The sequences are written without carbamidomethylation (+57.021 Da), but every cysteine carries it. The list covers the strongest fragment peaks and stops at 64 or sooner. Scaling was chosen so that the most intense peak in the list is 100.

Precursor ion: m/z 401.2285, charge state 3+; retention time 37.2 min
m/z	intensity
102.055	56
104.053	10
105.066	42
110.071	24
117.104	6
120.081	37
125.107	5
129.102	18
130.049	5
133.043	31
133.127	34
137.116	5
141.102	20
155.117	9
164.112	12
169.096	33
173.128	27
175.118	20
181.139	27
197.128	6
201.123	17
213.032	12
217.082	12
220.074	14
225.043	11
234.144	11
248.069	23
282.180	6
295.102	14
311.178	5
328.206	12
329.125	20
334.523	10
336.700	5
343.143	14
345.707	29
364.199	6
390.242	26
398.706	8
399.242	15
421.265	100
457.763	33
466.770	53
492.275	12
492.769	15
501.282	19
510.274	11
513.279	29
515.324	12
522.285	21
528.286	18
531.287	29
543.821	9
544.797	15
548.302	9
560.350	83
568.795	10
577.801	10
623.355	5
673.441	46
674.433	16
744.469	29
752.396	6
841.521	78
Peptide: LSCPALGISKR
Certainty: 99%
Bond coverage: 7 of 10; Source protein: Histone-lysine N-methyltransferase SUV39H1 (SUV39H1, O43463); Protein positions: 28-38; Protein's organism: Homo sapiens; Neutral mass: 1200.664 Da; Order taken from the database: A5-L6, G7-I8, S9-K10
Fragment matches:
m/z 175.118: y(1)+ +R
m/z 390.242: y(3)+ +SK
m/z 560.350: y(5)+ +GI
m/z 744.469: y(7)+ +AL
m/z 841.521: y(8)+ +P
m/z 421.265: y(8)++
m/z 501.282: y(9)++ +C
m/z 334.523: y(9)+++
m/z 544.797: y(10)++ +S
m/z 201.123: b(2)+ +LS
m/z 492.275: y(9)-H2O++
m/z 492.769: y(9)-NH3++
m/z 343.143: b(3)-H2O+
m/z 173.128: a(2)+
m/z 282.180: internal PAL
m/z 329.125: internal CPA
m/z 133.043: Imm-C(cam)

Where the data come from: The biological material was derived from Homo sapiens. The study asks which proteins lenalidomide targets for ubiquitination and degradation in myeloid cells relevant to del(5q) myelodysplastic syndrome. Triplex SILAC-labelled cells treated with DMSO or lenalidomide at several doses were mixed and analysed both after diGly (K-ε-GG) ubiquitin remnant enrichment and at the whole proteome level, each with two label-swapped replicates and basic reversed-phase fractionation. Sample details: extract: whole proteome; method: triplex SILAC (light/medium/heavy), basic reversed-phase fractionation, Q Exactive; silac mix: light lenalidomide 1 uM, medium lenalidomide 10 uM, heavy DMSO; fraction: 11. The proteins were cleaved with trypsin. The method of fragmentation was HCD.